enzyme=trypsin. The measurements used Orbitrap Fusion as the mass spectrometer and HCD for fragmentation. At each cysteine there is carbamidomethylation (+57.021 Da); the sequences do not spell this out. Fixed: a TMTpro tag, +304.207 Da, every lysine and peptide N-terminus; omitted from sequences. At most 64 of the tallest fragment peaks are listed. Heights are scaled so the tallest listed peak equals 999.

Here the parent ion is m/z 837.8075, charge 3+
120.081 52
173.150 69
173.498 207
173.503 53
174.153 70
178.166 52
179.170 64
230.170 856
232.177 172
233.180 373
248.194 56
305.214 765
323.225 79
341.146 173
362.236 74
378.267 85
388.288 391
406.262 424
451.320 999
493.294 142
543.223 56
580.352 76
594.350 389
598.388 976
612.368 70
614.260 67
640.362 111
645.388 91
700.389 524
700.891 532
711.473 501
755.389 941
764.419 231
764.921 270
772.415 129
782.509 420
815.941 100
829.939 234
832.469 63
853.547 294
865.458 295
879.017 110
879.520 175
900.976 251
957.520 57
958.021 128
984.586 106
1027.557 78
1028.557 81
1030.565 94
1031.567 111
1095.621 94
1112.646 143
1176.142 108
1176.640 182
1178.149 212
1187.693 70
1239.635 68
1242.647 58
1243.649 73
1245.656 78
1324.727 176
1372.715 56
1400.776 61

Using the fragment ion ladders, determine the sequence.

Precursor (3+) at m/z 837.8075: neutral mass 2510.401 Da.

The y series goes from the C-terminus, and its starting value is water plus a proton (19.018):
y1 451.320: +432.302 = K(+304.21)
y2 598.388: +147.068 = F
y3 711.473: +113.085 = L/I
y4 782.509: +71.036 = A
y5 853.547: +71.038 = A
y6 984.586: +131.039 = M
y7 1112.646: +128.060 = Q
y9 1324.727: +212.081 = a gap (could be D + P, in either order)
Last y ion to whole peptide (MH+): 1186.68 = a gap, not read here

b series from the N-terminal end, starting value H+ (1.007):
b1 406.262: +405.255 = T with the terminal +304.21
b2 493.294: +87.032 = S
b3 640.362: +147.068 = F
b4 755.389: +115.027 = D
b5 1187.693: +432.304 = K(+304.21)

That gives TSFDK(212.081 Da)QMAALFK; these steps do not settle the rest. L stands for leucine or isoleucine, which have the same mass.

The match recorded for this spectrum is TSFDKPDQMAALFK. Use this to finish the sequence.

212.081 Da is PD, whose residues add up to 212.080.
Peptide mass: 2510.402 Da (calculated).

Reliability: secure, 99%
Peak labels: 120.08 -> immonium F, 305.21 -> tag ion, 341.15 -> int PDQ, 378.27 -> a1, 406.26 -> b1, 451.32 -> y1, 493.29 -> b2, 543.22 -> int PDQMA, 594.35 -> b5++, 598.39 -> y2, 612.37 -> a3, 614.26 -> int PDQMAA, 640.36 -> b3, 645.39 -> int DKP, 700.39 -> b7++, 700.89 -> b7++ isotope, 711.47 -> y3, 755.39 -> b4, 764.42 -> b8++, 764.92 -> b8++ isotope, 782.51 -> y4, 829.94 -> b9++, 853.55 -> y5, 865.46 -> b10++, 879.02 -> y10++, 879.52 -> y10++ isotope, 900.98 -> b11++, 957.52 -> b12++, 958.02 -> b12++ isotope, 984.59 -> y6, 1095.62 -> y7-NH3, 1112.65 -> y7, 1187.69 -> b5, 1324.73 -> y9